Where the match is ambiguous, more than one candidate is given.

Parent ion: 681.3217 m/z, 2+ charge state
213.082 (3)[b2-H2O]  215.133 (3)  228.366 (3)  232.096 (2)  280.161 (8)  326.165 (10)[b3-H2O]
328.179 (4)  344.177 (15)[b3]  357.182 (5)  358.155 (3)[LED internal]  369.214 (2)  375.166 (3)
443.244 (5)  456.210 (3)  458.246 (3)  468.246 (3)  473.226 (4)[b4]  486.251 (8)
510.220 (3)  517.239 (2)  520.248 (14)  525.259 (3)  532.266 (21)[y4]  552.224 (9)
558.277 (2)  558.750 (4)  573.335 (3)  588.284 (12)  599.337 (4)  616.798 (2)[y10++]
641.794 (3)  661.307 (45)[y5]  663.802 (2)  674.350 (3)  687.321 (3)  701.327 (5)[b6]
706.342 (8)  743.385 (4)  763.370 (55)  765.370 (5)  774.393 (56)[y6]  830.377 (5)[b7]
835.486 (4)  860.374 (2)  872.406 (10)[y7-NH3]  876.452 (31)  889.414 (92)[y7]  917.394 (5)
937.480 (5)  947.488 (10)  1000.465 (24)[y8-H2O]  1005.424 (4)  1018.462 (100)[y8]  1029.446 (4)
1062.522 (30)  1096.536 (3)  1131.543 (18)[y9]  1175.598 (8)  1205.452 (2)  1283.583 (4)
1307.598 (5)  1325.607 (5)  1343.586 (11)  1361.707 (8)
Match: (ac)-STLEDLEDIER (confident, 99%)
Modified residues: acetylation on the N-terminus | Calculated monoisotopic mass: 1360.6358 Da | Precursor mass error: -5.1 ppm | Bonds covered: 7 of 10 | Protein's organism: Periconia digitata | Precursor neutral mass: 1360.629 Da

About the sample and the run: The sample was obtained from Periconia digitata. Experimental condition: strain: Y3 (CNCM I-4278); material: mycelium. The protein sample was treated with trypsin for digestion. Spectrometer: timsTOF Pro.